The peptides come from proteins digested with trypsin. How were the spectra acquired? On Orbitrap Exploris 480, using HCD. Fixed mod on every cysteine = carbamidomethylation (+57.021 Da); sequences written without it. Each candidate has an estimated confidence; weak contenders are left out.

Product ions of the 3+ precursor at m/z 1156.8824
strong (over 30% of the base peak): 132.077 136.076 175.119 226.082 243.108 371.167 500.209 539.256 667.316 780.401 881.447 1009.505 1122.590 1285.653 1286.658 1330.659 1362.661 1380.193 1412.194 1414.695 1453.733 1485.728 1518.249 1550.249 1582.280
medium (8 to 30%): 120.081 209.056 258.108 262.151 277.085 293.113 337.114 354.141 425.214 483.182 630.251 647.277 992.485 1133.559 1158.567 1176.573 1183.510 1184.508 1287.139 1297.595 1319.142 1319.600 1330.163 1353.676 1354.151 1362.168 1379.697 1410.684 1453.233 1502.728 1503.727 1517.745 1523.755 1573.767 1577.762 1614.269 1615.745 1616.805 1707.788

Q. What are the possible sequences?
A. NQQDFISAIDRDVIM(ox)EYEYLQTLQNYSR
P(correct): 99%

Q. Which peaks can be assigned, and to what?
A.
1009.505 → y8
243.108 → b2
881.447 → y7
1122.590 → y9
1286.658 → y10 isotope
1285.653 → y10
667.316 → y5
1414.695 → y11
780.401 → y6
226.082 → b2-17
371.167 → b3
136.076 → imm Y
539.256 → y4
175.119 → y1
262.151 → y2
1577.762 → y12
425.214 → y3
992.485 → y8-17
354.141 → b3-17
277.085 → internal M(ox)E
1503.727 → b13 isotope
120.081 → imm F
293.113 → internal EY
1502.728 → b13

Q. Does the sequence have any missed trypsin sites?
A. 1 missed, following R11.